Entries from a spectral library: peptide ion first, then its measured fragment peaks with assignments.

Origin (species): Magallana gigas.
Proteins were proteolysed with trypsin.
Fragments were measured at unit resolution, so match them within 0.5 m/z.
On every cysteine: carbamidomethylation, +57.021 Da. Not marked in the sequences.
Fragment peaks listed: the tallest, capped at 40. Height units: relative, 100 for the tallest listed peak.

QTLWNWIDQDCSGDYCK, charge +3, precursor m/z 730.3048
470.2 17 y3+
471.4 20
472.3 19
529.3 19 b4+ or b8++
566.7 19 y9++
589.9 100
591.7 33
592.5 26
624.3 73 y10++
629.5 96
642.3 35 y5+
643.4 22
680.7 25 y11++
688.0 32
694.3 43
712.5 23
713.4 31
718.4 71
719.1 66
721.5 43
774.1 28 y12++
812.4 27 b6-NH3+
829.3 42 b6+
830.6 31 y13++
831.4 24
840.4 19
889.4 19 y7+
890.3 17
924.2 20 y14++
925.2 23
941.9 40 b15++
942.6 58
943.5 25
994.4 19
1004.3 28 y8+
1005.4 18 y8+ iso1
1013.6 18
1022.0 46 b16++
1022.9 26
1247.4 28 y10+
Estimated confidence: very high, 99%